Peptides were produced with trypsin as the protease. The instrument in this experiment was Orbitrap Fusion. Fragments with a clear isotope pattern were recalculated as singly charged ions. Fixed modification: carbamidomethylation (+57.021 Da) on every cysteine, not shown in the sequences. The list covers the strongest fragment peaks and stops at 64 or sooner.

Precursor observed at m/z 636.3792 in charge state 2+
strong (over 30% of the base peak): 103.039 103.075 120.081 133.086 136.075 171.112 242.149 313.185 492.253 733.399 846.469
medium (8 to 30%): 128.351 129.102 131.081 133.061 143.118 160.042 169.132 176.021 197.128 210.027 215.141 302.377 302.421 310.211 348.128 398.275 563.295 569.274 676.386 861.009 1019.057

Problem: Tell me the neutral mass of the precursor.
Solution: Evaluating 2 × (m/z − 1.00728) gives 1270.744 Da.

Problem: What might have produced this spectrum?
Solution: GLAALIGLAPGYR (99%)

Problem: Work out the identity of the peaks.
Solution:
y4	492.253
y5	563.295
y6	676.386
y7	733.399
y8	846.469
b2	171.112
b3	242.149
b4	313.185
a2	143.118
immonium Y	136.075

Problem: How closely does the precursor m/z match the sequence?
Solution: The error is +3.2 ppm relative to the theoretical m/z of 636.3772.

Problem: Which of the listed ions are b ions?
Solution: b2, b3 and b4.

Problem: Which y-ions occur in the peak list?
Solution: y4, y5, y6, y7 and y8.

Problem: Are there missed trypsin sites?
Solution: Zero missed sites.